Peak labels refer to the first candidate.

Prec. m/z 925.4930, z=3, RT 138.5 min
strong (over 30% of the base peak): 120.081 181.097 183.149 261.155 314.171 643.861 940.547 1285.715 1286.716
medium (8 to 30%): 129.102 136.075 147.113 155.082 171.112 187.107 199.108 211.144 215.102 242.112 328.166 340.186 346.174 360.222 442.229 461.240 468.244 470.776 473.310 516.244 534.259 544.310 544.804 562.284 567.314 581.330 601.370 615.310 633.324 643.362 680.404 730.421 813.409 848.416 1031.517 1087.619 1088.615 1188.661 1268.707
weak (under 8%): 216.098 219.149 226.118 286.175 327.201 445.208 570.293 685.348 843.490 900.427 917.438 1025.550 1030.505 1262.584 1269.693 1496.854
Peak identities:
| m/z | ion |
|---|---|
| 147.113 | y1 +K |
| 261.155 | y2 +N |
| 360.222 | y3 +V |
| 473.310 | y4 +L |
| 601.370 | y5 +Q |
| 843.490 | y7 +LE |
| 940.547 | y8 +P |
| 470.776 | y8^2+ |
| 1087.619 | y9 +F |
| 544.310 | y9^2+ |
| 1188.661 | y10 +T |
| 1285.715 | y11 +P |
| 643.362 | y11^2+ |
| 215.102 | b2 +VD |
| 314.171 | b3 +V |
| 461.240 | b4 +F |
| 562.284 | b5 +T |
| 633.324 | b6 +A |
| 848.416 | b8 +NT |
| 129.102 | y1-H2O |
| 615.310 | b6-H2O |
| 917.438 | b9-H2O |
| 1262.584 | b13-NH3 |
| 187.107 | a2 |
| 286.175 | a3 |
| 155.082 | internal GP |
| 171.112 | internal PT-CO |
| 181.097 | internal PT-H2O |
| 183.149 | internal PL-CO |
| 199.108 | internal PT |
| 211.144 | internal PL |
| 216.098 | internal NT |
| 242.112 | internal SGP |
| 327.201 | internal LVN |
| 328.166 | internal PTF-H2O |
| 340.186 | internal PLE |
| 346.174 | internal PTF |
| 468.244 | internal PLEQ |
| 581.330 | internal PLEQL |
| 120.081 | immonium F |
| 643.861 | y11^2+ iso1 |
| 1088.615 | y9 iso1 |
| 1286.716 | y11 iso1 |
Sequence: VDVFTANTSLSSGPLPTFPLEQLVNK (0.99)
PTMs: none; Chemical formula: C126H200N30O40; Calculated monoisotopic mass: 2773.4538 Da; Error: +1.2 ppm; Explained intensity: 83%; Bond coverage: 16 of 25; Source protein: Villin-1 (Vil1, Q62468); Neutral mass: 2773.457 Da; Stretches of unproven order: V1-D2, N7-T8, S9-L15, L20-E21

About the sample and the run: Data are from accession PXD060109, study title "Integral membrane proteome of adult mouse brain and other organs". Source organism: Mus musculus. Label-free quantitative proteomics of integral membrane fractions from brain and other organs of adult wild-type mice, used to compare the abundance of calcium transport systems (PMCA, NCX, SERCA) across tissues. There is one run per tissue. Experimental condition: genotype: wild type; material: intestine; extract: integral membrane fraction (carbonate-extracted); time: adult. The peptides come from proteins digested with trypsin.